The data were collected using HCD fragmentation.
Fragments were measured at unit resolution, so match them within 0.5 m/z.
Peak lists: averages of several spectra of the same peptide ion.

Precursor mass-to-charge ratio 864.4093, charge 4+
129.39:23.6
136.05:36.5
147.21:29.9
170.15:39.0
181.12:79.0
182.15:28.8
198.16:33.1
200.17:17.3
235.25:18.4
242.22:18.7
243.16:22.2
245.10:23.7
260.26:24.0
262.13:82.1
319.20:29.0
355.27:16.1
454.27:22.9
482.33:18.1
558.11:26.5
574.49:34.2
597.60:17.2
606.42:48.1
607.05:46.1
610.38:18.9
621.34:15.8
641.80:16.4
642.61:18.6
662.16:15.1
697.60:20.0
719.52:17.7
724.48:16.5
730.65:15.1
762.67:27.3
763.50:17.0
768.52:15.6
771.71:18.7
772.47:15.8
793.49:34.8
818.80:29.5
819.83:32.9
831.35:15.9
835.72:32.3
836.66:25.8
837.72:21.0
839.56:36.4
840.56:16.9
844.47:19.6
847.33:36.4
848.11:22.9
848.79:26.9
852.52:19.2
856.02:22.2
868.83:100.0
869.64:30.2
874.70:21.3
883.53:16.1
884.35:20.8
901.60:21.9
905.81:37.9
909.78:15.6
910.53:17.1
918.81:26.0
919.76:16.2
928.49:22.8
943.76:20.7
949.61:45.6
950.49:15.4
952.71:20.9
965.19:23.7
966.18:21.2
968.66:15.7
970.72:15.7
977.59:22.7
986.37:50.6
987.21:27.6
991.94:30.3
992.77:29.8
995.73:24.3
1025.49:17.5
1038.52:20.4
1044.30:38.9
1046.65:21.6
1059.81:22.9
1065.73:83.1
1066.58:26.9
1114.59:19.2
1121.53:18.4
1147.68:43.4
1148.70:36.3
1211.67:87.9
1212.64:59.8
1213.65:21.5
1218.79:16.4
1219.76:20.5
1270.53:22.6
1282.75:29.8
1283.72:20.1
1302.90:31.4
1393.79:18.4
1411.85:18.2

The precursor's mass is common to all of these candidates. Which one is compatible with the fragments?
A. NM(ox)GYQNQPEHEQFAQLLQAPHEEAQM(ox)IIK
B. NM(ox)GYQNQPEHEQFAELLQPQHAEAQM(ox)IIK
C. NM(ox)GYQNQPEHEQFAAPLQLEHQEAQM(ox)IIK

It's A: NM(ox)GYQNQPEHEQFAQLLQAPHEEAQM(ox)IIK. Looking at matched b and y ions, we get 31 for A, 25 for B and 24 for C.

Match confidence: 0.99
What each peak is:
136.05 Imm-Y
147.21 y1
245.10 b2-NH3
260.26 y2
262.13 b2
319.20 b3
355.27 y3-H2O
482.33 b4
606.42 y10^2+
610.38 b5
719.52 y6
724.48 b6
762.67 y13^2+
793.49 y20^3+
852.52 b7
868.83 y22^3+
909.78 b15^2+ or y16-H2O^2+
918.81 y16^2+
949.61 b8 or y24^3+
977.59 y8
991.94 y17^2+ or y25^3+
1114.59 y9
1211.67 y10
1212.64 y10 iso1
1282.75 y11
1283.72 y11 iso1